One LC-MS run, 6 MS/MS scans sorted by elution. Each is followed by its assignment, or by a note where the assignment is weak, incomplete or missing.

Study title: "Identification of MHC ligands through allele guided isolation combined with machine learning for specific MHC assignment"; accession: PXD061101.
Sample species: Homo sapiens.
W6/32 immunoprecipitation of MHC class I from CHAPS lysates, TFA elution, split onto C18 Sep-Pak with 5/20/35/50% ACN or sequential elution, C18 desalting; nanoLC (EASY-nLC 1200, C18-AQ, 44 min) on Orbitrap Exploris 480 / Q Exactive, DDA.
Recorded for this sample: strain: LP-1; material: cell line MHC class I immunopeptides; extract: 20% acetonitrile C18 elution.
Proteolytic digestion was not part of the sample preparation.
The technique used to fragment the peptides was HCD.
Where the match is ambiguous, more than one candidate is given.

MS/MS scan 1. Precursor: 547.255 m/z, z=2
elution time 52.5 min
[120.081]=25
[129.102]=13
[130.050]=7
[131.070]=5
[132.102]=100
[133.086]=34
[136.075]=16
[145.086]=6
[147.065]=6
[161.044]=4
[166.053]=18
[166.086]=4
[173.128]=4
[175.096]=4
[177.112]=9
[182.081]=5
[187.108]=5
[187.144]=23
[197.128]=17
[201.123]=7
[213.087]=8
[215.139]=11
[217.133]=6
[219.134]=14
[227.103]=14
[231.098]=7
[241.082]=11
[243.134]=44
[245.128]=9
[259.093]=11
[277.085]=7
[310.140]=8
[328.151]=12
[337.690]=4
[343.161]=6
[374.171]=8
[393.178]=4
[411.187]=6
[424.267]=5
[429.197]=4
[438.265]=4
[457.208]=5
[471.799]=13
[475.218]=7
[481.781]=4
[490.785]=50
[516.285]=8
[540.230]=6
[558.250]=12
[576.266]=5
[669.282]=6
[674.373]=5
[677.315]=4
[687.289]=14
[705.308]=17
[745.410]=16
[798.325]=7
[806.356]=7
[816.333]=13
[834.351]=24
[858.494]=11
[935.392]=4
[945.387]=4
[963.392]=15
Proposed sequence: ELEGEFQEL, probable, 90%
From protein: Transmembrane protein 120B (TMEM120B, A0PK00)
What each peak is:
[120.081]=25 <imm(F)>
[129.102]=13 <none>
[130.050]=7 <none>
[131.070]=5 <none>
[132.102]=100 <y1>
[133.086]=34 <none>
[136.075]=16 <none>
[145.086]=6 <none>
[147.065]=6 <none>
[161.044]=4 <none>
[166.053]=18 <none>
[166.086]=4 <none>
[173.128]=4 <none>
[175.096]=4 <none>
[177.112]=9 <none>
[182.081]=5 <none>
[187.108]=5 <none>
[187.144]=23 <none>
[197.128]=17 <none>
[201.123]=7 <none>
[213.087]=8 <none>
[215.139]=11 <a2>
[217.133]=6 <none>
[219.134]=14 <none>
[227.103]=14 <none>
[231.098]=7 <none>
[241.082]=11 <none>
[243.134]=44 <b2>
[245.128]=9 <none>
[259.093]=11 <none>
[277.085]=7 <none>
[310.140]=8 <none>
[328.151]=12 <none>
[337.690]=4 <none>
[343.161]=6 <none>
[374.171]=8 <none>
[393.178]=4 <none>
[411.187]=6 <b4-H2O>
[424.267]=5 <none>
[429.197]=4 <b4>
[438.265]=4 <none>
[457.208]=5 <none>
[471.799]=13 <none>
[475.218]=7 <none>
[481.781]=4 <none>
[490.785]=50 <none>
[516.285]=8 <none>
[540.230]=6 <b5-H2O>
[558.250]=12 <none>
[576.266]=5 <none>
[669.282]=6 <none>
[674.373]=5 <none>
[677.315]=4 <a6>
[687.289]=14 <none>
[705.308]=17 <b6>
[745.410]=16 <none>
[798.325]=7 <none>
[806.356]=7 <none>
[816.333]=13 <b7-NH3>
[834.351]=24 <y7-NH3>
[858.494]=11 <none>
[935.392]=4 <none>
[945.387]=4 <b8-NH3>
[963.392]=15 <none>

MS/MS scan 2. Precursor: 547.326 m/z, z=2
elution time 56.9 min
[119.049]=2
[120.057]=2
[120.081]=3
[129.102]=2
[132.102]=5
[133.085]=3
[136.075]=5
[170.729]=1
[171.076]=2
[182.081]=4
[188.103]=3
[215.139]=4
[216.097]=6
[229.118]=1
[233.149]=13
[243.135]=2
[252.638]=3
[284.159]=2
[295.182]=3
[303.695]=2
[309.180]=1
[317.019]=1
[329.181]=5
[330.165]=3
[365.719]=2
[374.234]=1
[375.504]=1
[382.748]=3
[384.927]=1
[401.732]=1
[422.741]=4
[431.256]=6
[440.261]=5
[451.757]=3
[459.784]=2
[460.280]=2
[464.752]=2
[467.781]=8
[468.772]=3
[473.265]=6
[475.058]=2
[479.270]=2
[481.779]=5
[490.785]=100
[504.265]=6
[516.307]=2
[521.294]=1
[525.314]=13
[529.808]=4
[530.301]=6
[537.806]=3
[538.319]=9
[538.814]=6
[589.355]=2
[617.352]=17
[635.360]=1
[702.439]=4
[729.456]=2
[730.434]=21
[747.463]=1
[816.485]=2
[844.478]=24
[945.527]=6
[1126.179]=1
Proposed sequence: [Gln->pyro-Glu]-QPRRLLNTL, probable, 95%
From protein: Ubiquitin carboxyl-terminal hydrolase 1 (USP1, O94782)
What each peak is:
[119.049]=2 <none>
[120.057]=2 <none>
[120.081]=3 <none>
[129.102]=2 <none>
[132.102]=5 <y1>
[133.085]=3 <none>
[136.075]=5 <none>
[170.729]=1 <none>
[171.076]=2 <none>
[182.081]=4 <none>
[188.103]=3 <internal-NT-CO>
[215.139]=4 <y2-H2O>
[216.097]=6 <internal-NT>
[229.118]=1 <none>
[233.149]=13 <y2>
[243.135]=2 <none>
[252.638]=3 <b4-NH3^2+>
[284.159]=2 <none>
[295.182]=3 <none>
[303.695]=2 <none>
[309.180]=1 <b5-NH3^2+>
[317.019]=1 <none>
[329.181]=5 <y3-H2O>
[330.165]=3 <y3-NH3>
[365.719]=2 <b6-NH3^2+>
[374.234]=1 <b6^2+>
[375.504]=1 <none>
[382.748]=3 <none>
[384.927]=1 <none>
[401.732]=1 <none>
[422.741]=4 <b7-NH3^2+>
[431.256]=6 <b7^2+>
[440.261]=5 <none>
[451.757]=3 <none>
[459.784]=2 <none>
[460.280]=2 <y4>
[464.752]=2 <none>
[467.781]=8 <none>
[468.772]=3 <none>
[473.265]=6 <b8-NH3^2+>
[475.058]=2 <none>
[479.270]=2 <none>
[481.779]=5 <b8^2+>
[490.785]=100 <none>
[504.265]=6 <b4-NH3>
[516.307]=2 <none>
[521.294]=1 <b4>
[525.314]=13 <none>
[529.808]=4 <none>
[530.301]=6 <none>
[537.806]=3 <none>
[538.319]=9 <prec-H2O^2+>
[538.814]=6 <prec-NH3^2+>
[589.355]=2 <none>
[617.352]=17 <b5-NH3>
[635.360]=1 <none>
[702.439]=4 <none>
[729.456]=2 <y6>
[730.434]=21 <b6-NH3>
[747.463]=1 <b6>
[816.485]=2 <none>
[844.478]=24 <b7-NH3>
[945.527]=6 <b8-NH3>
[1126.179]=1 <none>

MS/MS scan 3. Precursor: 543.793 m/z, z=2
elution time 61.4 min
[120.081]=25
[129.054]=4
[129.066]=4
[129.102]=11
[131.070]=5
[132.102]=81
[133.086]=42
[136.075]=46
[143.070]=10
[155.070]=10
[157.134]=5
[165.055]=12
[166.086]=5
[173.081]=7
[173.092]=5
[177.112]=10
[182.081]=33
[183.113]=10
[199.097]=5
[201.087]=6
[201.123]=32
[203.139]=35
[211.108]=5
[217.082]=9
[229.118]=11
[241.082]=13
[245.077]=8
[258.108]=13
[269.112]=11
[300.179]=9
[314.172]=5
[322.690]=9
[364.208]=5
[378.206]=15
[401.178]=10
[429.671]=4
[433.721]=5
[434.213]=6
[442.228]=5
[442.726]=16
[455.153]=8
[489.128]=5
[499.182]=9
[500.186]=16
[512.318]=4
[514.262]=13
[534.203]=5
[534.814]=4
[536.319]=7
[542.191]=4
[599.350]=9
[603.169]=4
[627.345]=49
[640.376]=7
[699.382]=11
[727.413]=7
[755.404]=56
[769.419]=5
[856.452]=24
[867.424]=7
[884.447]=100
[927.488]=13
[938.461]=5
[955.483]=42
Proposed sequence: no peptide assigned

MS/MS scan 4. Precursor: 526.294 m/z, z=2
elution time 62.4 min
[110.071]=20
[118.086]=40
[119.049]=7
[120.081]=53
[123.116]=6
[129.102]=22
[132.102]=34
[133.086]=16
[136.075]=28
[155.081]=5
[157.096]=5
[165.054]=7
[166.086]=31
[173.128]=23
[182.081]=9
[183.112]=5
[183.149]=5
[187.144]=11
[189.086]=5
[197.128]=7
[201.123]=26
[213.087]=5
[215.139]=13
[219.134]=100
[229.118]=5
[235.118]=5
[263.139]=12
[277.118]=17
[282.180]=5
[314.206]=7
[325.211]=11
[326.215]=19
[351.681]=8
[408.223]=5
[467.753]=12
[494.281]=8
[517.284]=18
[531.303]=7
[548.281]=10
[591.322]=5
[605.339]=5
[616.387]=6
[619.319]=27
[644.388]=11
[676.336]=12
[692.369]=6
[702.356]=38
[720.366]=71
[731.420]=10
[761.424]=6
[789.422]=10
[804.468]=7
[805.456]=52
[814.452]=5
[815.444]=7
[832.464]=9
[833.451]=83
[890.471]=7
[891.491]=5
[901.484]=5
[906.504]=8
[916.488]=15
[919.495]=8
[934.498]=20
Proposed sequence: DRYLATLTV, probable, 95%
From protein: Interleukin-6 receptor subunit beta (IL6ST, P40189)
What each peak is:
[110.071]=20 <none>
[118.086]=40 <y1>
[119.049]=7 <none>
[120.081]=53 <none>
[123.116]=6 <none>
[129.102]=22 <none>
[132.102]=34 <none>
[133.086]=16 <none>
[136.075]=28 <imm(Y)>
[155.081]=5 <none>
[157.096]=5 <none>
[165.054]=7 <none>
[166.086]=31 <none>
[173.128]=23 <none>
[182.081]=9 <none>
[183.112]=5 <none>
[183.149]=5 <none>
[187.144]=11 <internal-TL-CO>
[189.086]=5 <none>
[197.128]=7 <internal-TL-H2O>
[201.123]=26 <y2-H2O>
[213.087]=5 <none>
[215.139]=13 <internal-TL>
[219.134]=100 <y2>
[229.118]=5 <none>
[235.118]=5 <none>
[263.139]=12 <none>
[277.118]=17 <none>
[282.180]=5 <none>
[314.206]=7 <y3-H2O>
[325.211]=11 <none>
[326.215]=19 <none>
[351.681]=8 <b6-H2O^2+>
[408.223]=5 <b7-H2O^2+>
[467.753]=12 <b8^2+>
[494.281]=8 <none>
[517.284]=18 <prec-H2O^2+>
[531.303]=7 <none>
[548.281]=10 <b4>
[591.322]=5 <a5>
[605.339]=5 <none>
[616.387]=6 <none>
[619.319]=27 <b5>
[644.388]=11 <none>
[676.336]=12 <none>
[692.369]=6 <a6>
[702.356]=38 <b6-H2O>
[720.366]=71 <b6>
[731.420]=10 <none>
[761.424]=6 <none>
[789.422]=10 <none>
[804.468]=7 <none>
[805.456]=52 <a7>
[814.452]=5 <none>
[815.444]=7 <b7-H2O>
[832.464]=9 <none>
[833.451]=83 <b7>
[890.471]=7 <none>
[891.491]=5 <none>
[901.484]=5 <none>
[906.504]=8 <a8>
[916.488]=15 <b8-H2O>
[919.495]=8 <none>
[934.498]=20 <b8>

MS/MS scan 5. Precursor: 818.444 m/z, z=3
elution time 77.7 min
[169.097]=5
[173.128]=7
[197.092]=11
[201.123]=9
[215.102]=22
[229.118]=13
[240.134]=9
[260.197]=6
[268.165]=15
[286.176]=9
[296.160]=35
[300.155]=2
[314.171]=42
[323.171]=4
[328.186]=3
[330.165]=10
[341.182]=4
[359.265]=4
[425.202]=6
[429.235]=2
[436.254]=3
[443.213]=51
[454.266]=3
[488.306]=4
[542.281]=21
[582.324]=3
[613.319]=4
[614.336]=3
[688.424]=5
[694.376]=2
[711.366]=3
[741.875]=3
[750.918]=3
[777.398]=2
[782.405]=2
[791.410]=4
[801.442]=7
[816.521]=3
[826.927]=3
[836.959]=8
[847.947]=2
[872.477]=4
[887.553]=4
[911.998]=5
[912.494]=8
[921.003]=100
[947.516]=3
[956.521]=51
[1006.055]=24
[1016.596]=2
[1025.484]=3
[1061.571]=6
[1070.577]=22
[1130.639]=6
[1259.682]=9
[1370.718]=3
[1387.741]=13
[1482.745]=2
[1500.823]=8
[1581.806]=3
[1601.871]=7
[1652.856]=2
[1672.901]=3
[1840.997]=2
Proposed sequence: VEVERWRERVAQLLERWQA, unlikely, 30%; DVIDGYPVKKGTNIILNIGRMH, unlikely, 5%; anything else, likely, 65%
The fragments do not clearly separate these candidates.
What each peak is, taking the likeliest candidate:
[169.097]=5 <none>
[173.128]=7 <none>
[197.092]=11 <none>
[201.123]=9 <a2>
[215.102]=22 <none>
[229.118]=13 <b2>
[240.134]=9 <none>
[260.197]=6 <none>
[268.165]=15 <none>
[286.176]=9 <none>
[296.160]=35 <none>
[300.155]=2 <none>
[314.171]=42 <none>
[323.171]=4 <none>
[328.186]=3 <b3>
[330.165]=10 <none>
[341.182]=4 <none>
[359.265]=4 <none>
[425.202]=6 <none>
[429.235]=2 <none>
[436.254]=3 <none>
[443.213]=51 <none>
[454.266]=3 <none>
[488.306]=4 <none>
[542.281]=21 <y4-H2O>
[582.324]=3 <none>
[613.319]=4 <none>
[614.336]=3 <none>
[688.424]=5 <none>
[694.376]=2 <none>
[711.366]=3 <none>
[741.875]=3 <none>
[750.918]=3 <none>
[777.398]=2 <none>
[782.405]=2 <none>
[791.410]=4 <none>
[801.442]=7 <none>
[816.521]=3 <none>
[826.927]=3 <none>
[836.959]=8 <none>
[847.947]=2 <none>
[872.477]=4 <none>
[887.553]=4 <none>
[911.998]=5 <y14-H2O^2+>
[912.494]=8 <y14-NH3^2+>
[921.003]=100 <y14^2+>
[947.516]=3 <b15^2+>
[956.521]=51 <none>
[1006.055]=24 <none>
[1016.596]=2 <none>
[1025.484]=3 <none>
[1061.571]=6 <none>
[1070.577]=22 <none>
[1130.639]=6 <none>
[1259.682]=9 <none>
[1370.718]=3 <none>
[1387.741]=13 <none>
[1482.745]=2 <none>
[1500.823]=8 <none>
[1581.806]=3 <none>
[1601.871]=7 <none>
[1652.856]=2 <none>
[1672.901]=3 <none>
[1840.997]=2 <y14>

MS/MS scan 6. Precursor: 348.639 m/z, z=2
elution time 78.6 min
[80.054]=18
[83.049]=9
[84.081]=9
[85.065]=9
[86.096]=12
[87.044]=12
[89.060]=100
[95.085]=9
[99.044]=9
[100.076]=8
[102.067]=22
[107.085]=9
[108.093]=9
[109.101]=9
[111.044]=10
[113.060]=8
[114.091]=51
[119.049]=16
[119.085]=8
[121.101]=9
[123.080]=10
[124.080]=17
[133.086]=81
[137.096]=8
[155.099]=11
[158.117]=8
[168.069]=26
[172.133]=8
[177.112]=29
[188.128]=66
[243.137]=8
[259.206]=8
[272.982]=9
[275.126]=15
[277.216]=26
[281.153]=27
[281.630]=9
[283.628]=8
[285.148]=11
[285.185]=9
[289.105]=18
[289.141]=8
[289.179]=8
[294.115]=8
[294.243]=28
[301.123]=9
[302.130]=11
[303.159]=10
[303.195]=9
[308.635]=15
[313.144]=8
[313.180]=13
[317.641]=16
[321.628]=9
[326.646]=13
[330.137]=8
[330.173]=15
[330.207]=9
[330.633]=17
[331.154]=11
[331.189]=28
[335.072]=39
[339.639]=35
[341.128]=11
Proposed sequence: not identified